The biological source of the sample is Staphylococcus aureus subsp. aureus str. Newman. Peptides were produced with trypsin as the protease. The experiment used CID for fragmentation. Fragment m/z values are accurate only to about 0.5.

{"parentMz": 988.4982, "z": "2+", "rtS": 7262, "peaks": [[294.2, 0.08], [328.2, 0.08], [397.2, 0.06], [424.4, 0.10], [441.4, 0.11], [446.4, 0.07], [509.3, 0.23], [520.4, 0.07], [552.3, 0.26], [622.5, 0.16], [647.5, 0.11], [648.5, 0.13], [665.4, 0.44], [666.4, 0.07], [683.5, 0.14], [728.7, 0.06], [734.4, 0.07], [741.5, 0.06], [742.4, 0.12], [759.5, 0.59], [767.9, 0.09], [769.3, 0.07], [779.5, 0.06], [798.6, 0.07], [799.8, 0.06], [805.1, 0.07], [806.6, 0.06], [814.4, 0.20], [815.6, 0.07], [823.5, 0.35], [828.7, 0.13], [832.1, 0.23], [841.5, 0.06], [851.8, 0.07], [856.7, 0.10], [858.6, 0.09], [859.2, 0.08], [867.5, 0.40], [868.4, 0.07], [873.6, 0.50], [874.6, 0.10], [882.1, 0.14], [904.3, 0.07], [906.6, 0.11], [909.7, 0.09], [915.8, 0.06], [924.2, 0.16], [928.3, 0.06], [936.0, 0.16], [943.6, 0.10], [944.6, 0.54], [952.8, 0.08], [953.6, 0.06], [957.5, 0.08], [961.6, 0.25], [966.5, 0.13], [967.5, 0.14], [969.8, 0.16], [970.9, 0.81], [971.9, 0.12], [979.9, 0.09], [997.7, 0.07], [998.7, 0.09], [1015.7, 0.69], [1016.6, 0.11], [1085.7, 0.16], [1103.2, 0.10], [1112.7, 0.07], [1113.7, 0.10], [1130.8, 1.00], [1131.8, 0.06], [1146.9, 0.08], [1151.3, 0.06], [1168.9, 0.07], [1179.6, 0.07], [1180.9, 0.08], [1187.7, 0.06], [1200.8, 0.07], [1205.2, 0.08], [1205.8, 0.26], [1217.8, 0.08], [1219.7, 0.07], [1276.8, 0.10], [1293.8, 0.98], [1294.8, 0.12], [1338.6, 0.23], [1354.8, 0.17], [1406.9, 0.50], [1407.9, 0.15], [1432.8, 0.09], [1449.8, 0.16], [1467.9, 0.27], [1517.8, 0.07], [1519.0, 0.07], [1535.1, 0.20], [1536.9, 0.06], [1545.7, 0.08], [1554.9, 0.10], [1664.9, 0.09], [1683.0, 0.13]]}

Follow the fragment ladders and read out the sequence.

The precursor, m/z 988.4982 with charge state 2+, has neutral mass 1974.982 Da.

From the C-terminus, the y series, with water plus one proton (19.018) as its origin:
y2 294.2: +275.2 = a gap consistent with C(+57.02) + D, or F + K/Q, or K/Q + M(+15.99)
y4 509.3: +215.1 = a gap consistent with K/Q + S, or N + T
y5 622.5: +113.2 = L/I
y6 759.5: +137.0 = H
y7 873.6: +114.1 = N
y8 944.6: +71.0 = A
y9 1015.7: +71.1 = A
y10 1130.8: +115.1 = D
y11 1293.8: +163.0 = Y
y12 1406.9: +113.1 = L/I
y13 1535.1: +128.2 = K/Q
Remainder from the last y ion to MH+: 440.9 = an unread stretch

Series: b; read from: N-terminus; start: a proton (1.007):
b ion 683.5: +682.5 = an unread stretch
b ion 961.6: +278.1 = a gap consistent with D + Y, or F + M, or M + M(+15.99)
b ion 1217.8: +256.2 = a gap consistent with K/Q + K/Q
b ion 1354.8: +137.0 = H
b ion 1467.9: +113.1 = L/I
b ion 1554.9: +87.0 = S
b ion 1683.0: +128.1 = K/Q
MH+ - H2O - last b ion: 275.0 = a gap consistent with C(+57.02) + D, or F + K/Q, or K/Q + M(+15.99)

What the steps support is [440.9 Da](K/Q)LYDAANHLS(K/Q)[275.2 Da]; they leave the rest open. L stands for leucine or isoleucine, which have the same mass.

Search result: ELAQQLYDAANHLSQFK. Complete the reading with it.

ELAQ weighs 441.222, for the gap of 440.9.
FK weighs 275.163, for the gap of 275.2.
Peptide mass: 1974.980 Da (calculated).

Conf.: confident, 99%
Fragment annotation:
  294.2 y(2)
  509.3 y(4)
  622.5 y(5)
  759.5 y(6)
  873.6 y(7)
  944.6 y(8)
  1015.7 y(9)
  1130.8 y(10)
  1293.8 y(11)
  647.5 y(11)(2+)
  1406.9 y(12)
  1535.1 y(13)
  767.9 y(13)(2+)
  832.1 y(14)(2+)
  867.5 y(15)(2+)
  924.2 y(16)(2+)
  683.5 b(6)
  961.6 b(8)
  1217.8 b(11)
  1354.8 b(12)
  1467.9 b(13)
  1554.9 b(14)
  1683.0 b(15)
  741.5 y(6)-H2O
  856.7 y(7)-NH3
  997.7 y(9)-H2O
  998.7 y(9)-NH3
  1112.7 y(10)-H2O
  1113.7 y(10)-NH3
  1517.8 y(13)-NH3
  424.4 b(4)-H2O
  552.3 b(5)-H2O
  665.4 b(6)-H2O
  828.7 b(7)-H2O
  943.6 b(8)-H2O
  1085.7 b(10)-H2O
  1200.8 b(11)-NH3
  1449.8 b(13)-H2O
  1536.9 b(14)-H2O
  1664.9 b(15)-H2O
  979.9 parent-H2O(2+)
  874.6 y(7) M+1
  1016.6 y(9) M+1
  1131.8 y(10) M+1
  1294.8 y(11) M+1
  1407.9 y(12) M+1
  1519.0 y(13)-NH3 M+1